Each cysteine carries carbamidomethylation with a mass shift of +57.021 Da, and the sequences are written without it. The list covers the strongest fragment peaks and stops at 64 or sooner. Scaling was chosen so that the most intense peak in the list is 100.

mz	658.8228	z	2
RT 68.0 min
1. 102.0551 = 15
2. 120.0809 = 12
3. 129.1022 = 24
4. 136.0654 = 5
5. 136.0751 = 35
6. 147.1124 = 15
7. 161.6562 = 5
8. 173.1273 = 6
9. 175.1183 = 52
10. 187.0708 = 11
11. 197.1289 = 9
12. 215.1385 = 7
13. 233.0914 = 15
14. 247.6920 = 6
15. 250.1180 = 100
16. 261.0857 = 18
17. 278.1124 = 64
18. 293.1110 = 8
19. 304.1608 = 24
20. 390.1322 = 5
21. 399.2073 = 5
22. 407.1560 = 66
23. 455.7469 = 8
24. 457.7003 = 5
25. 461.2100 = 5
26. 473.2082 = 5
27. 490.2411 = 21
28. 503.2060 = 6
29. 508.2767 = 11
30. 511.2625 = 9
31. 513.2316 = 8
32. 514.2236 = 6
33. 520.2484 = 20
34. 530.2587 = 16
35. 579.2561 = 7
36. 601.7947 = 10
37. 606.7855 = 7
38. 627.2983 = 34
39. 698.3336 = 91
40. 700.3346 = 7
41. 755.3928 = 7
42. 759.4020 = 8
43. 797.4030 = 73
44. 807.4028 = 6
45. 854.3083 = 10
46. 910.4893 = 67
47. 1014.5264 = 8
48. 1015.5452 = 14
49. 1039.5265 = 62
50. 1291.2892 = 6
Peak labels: 102.0551 imm. E, 136.0751 imm. Y, 175.1183 y1, 250.1180 a2, 261.0857 b2-NH3, 278.1124 b2, 293.1110 internal YE, 304.1608 y2, 390.1322 b3-NH3, 399.2073 y6²⁺, 407.1560 b3, 455.7469 y7²⁺, 473.2082 y3-NH3, 490.2411 y3, 503.2060 b4-NH3, 511.2625 y8-H2O²⁺, 601.7947 y9²⁺, 627.2983 y4, 698.3336 y5, 797.4030 y6, 910.4893 y7, 1039.5265 y8
Candidates:
1. NYELVAHWER (confidence 99%)
Modified residues: none
Theoretical neutral mass: 1315.6309 Da
Share of listed intensity explained: 75%
Bonds covered: 9 of 9
From protein: superoxide dismutase (BATR1942_08335, A0ABM5LXD3)
Organism: Bacillus atrophaeus
Precursor neutral mass: 1315.631 Da

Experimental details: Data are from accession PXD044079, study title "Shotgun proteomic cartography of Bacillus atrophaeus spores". Sample: Bacillus atrophaeus ATCC 9372. The sample: strain: ATCC 9372; material: spores; extract: SDS-PAGE single band, trypsin digest. Digestion protease: trypsin. The instrument in this experiment was Q Exactive HF.